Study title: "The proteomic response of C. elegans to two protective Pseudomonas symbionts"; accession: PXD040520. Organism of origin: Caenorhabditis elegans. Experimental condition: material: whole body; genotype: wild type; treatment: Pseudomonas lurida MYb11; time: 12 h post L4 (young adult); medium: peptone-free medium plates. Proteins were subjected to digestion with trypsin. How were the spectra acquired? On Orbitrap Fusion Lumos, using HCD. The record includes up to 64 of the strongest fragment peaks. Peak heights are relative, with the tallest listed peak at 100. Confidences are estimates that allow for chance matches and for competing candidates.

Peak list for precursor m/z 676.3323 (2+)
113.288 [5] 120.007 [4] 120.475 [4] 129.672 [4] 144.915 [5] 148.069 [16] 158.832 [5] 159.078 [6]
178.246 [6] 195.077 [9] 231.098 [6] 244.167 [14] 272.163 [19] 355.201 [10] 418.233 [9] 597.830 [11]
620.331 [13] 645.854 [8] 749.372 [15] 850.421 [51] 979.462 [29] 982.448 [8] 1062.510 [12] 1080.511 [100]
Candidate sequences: {"TGITETETTSSPK": "99%"}
Molecular formula: C55H94N14O25; Calculated mass: 1350.6515 Da; Intensity explained: 77%; Bond coverage: 8 of 12; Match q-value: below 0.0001; From protein: Thioredoxin domain-containing protein (sco-1, Q17557); Protein positions: 56-68; Taxon: Caenorhabditis elegans; Residues the ladder does not order: T1-G2, P12-K13
Ion assignments: 244.167 y2 +PK, 418.233 y4 +SS, 620.331 y6 +TT, 749.372 y7 +E, 850.421 y8 +T, 979.462 y9 +E, 1080.511 y10 +T, 159.078 b2 +TG, 272.163 b3 +I, 1062.510 y10-18, 355.201 b4-18, 231.098 internal TE